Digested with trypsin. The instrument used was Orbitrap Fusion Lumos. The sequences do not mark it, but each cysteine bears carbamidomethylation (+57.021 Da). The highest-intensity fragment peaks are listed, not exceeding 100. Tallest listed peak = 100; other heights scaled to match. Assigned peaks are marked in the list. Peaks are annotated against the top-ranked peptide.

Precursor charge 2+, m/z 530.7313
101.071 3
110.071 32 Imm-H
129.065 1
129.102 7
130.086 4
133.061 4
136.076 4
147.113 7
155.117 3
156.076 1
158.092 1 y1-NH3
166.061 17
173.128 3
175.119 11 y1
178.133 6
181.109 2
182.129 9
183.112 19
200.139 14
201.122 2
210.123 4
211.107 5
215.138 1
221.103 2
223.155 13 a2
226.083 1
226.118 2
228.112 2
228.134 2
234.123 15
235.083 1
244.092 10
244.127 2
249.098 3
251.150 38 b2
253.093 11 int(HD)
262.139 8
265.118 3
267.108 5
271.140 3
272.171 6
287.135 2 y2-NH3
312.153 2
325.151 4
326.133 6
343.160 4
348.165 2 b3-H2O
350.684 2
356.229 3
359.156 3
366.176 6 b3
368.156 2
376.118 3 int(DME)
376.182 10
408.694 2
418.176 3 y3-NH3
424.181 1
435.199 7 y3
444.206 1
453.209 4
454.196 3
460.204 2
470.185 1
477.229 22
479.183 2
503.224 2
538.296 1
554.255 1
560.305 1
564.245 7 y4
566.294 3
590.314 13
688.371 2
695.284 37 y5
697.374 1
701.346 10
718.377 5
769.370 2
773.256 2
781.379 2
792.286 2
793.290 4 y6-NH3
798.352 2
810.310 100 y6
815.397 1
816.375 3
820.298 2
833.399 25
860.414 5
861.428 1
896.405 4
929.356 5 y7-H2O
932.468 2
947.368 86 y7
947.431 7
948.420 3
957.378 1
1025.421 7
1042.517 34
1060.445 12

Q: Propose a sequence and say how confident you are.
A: {"LHDMEMER": "99%"}

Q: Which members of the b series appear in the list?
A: b2 and b3.